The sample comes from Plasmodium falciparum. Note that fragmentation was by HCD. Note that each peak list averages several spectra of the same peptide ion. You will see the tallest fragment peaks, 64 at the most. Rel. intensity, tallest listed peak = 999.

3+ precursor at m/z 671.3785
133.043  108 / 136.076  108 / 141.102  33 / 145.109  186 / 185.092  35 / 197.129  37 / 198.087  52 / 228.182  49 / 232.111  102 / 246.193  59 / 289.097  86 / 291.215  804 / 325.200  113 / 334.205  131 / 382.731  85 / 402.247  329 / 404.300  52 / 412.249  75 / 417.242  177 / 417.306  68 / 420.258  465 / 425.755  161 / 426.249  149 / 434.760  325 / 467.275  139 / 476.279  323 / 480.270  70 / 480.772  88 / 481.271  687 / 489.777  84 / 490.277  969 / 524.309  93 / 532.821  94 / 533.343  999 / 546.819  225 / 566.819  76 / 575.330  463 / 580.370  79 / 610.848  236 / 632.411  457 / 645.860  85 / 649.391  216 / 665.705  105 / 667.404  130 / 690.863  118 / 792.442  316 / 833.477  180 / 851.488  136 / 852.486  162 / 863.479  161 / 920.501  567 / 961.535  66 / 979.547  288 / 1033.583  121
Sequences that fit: {"(+144.10)-K(+144.10)YSPSQIGAC(+57.02)VLEK(+144.10)": "99%"}
Elemental formula: C81[13C]9H150N21[15N]3O25S | Monoisotopic mass: 2011.1138 Da | Share of listed intensity explained: 82% | Cleavages seen: 13 of 13 | Residues whose order the peaks leave open: none
Annotated peaks: y3 533.343 | b6++ 490.277 | y1 291.215 | b6-H2O++ 481.271 | y7 920.501 | y2 420.258 | b8++ 575.330 | y4 632.411 | y2-H2O 402.247 | y5 792.442 | b6 979.547 | b9++ 610.848 | b7++ 546.819 | b3-H2O 649.391 | intact tag 145.109 | b5-H2O 833.477 | b5-H2O++ 417.242 | y6 863.479 | b5++ 426.249 | b5 851.488 | b3++ 334.205 | b3 667.404 | y8 1033.583 | b10++ 690.863 | b3-H2O++ 325.200 | immonium C(cam) 133.043 | immonium Y 136.076 | p-NH3+++ 665.705 | int GAC(+57.02) 289.097 | b4++ 382.731 | b2 580.370 | b8-NH3++ 566.819 | b1 417.306 | b6-H2O 961.535 | int SP 185.092